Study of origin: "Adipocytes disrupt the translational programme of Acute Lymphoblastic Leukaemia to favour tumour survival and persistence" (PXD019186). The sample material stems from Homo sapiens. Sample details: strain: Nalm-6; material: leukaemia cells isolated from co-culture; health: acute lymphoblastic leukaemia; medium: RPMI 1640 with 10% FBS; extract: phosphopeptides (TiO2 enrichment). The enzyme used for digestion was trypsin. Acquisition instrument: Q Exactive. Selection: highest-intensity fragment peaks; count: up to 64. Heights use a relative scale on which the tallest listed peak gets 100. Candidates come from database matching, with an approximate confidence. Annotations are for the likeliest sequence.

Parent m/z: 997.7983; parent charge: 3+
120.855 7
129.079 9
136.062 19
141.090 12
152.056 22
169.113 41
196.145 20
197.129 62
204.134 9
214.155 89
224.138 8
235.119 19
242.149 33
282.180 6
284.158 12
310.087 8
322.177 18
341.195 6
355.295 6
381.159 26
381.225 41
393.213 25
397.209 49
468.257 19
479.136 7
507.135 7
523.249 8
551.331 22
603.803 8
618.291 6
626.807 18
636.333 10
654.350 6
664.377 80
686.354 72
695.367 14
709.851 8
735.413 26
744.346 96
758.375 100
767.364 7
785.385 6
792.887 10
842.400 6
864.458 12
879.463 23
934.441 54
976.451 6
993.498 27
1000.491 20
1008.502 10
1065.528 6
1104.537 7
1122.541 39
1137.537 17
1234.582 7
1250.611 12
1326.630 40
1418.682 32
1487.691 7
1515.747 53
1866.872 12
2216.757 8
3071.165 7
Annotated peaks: 381.225: y3 +PHK, 468.257: y4 +S, 664.377: y6 +PV, 735.413: y7 +A, 864.458: y8 +E, 993.498: y9 +E, 1122.541: y10 +E, 1250.611: y11 +Q, 1418.682: y13 +PA, 709.851: y13^2, 1515.747: y14 +P, 758.375: y14^2, 242.149: b2 +QL, 695.367: b7, 1104.537: y10-H2O, 792.887: y15-H3PO4^2, 934.441: y18-H3PO4^2, 1326.630: y26-H3PO4^2, 224.138: b2-H2O, 322.177: b3-NH3, 393.213: b4-NH3, 1065.528: b11-H2O, 214.155: a2, 197.129: int PV, 235.119: int PH, 282.180: int LPA, 284.158: int PVS, 397.209: int PALD, 523.249: int PPAQE
Best candidate: QLPALDGSLMGPES[Phospho]PPAQEEEAPVSPHK 99%
Calculated monoisotopic mass: 2990.3733 Da | Precursor error: -0.1 ppm | Protein: Protein KRI1 homolog (KRI1, Q8N9T8) | Position in protein: 615-642 | Taxon: Homo sapiens | Measured neutral mass: 2990.373 Da